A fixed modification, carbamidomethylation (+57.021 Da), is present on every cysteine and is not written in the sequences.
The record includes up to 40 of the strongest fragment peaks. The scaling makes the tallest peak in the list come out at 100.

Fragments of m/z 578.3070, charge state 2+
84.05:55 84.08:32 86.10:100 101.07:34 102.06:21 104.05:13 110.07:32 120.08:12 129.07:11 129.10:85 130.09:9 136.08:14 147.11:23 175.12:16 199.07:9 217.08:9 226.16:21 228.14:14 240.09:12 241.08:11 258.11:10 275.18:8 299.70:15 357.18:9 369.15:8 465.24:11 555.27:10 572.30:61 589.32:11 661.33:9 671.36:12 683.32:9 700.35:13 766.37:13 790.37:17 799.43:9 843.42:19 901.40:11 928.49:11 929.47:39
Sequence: LNEQVPHYR
Assignment confidence: 99%
Molecular formula: C51H78N16O15; Calculated monoisotopic mass: 1154.5833 Da; Intensity explained: 46%; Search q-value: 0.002; Protein: Casein kinase II subunit beta (CSNK2B, P67870); Location: 39-47; Species: Homo sapiens; Peptide ends: one end was not made by the enzyme
Annotation:
84.05 55 immonium E-H2O
84.08 32 none
86.10 100 immonium L/I
101.07 34 immonium Q
102.06 21 immonium E
104.05 13 none
110.07 32 immonium H
120.08 12 none
129.07 11 none
129.10 85 none
130.09 9 none
136.08 14 immonium Y
147.11 23 none
175.12 16 y1
199.07 9 none
217.08 9 none
226.16 21 none
228.14 14 b2
240.09 12 none
241.08 11 none
258.11 10 none
275.18 8 none
299.70 15 none
357.18 9 b3
369.15 8 none
465.24 11 none
555.27 10 y4-NH3
572.30 61 y4
589.32 11 none
661.33 9 none
671.36 12 y5
683.32 9 none
700.35 13 none
766.37 13 none
790.37 17 none
799.43 9 y6
843.42 19 none
901.40 11 none
928.49 11 none
929.47 39 none

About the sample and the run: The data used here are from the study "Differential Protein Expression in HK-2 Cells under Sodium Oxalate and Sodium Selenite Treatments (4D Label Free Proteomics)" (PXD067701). Organism(s): Homo sapiens. Recorded for this sample: strain: HK-2; material: cells; treatment: sodium oxalate. Protein cleavage by trypsin. Instrument used: Q Exactive. Fragmentation used: HCD.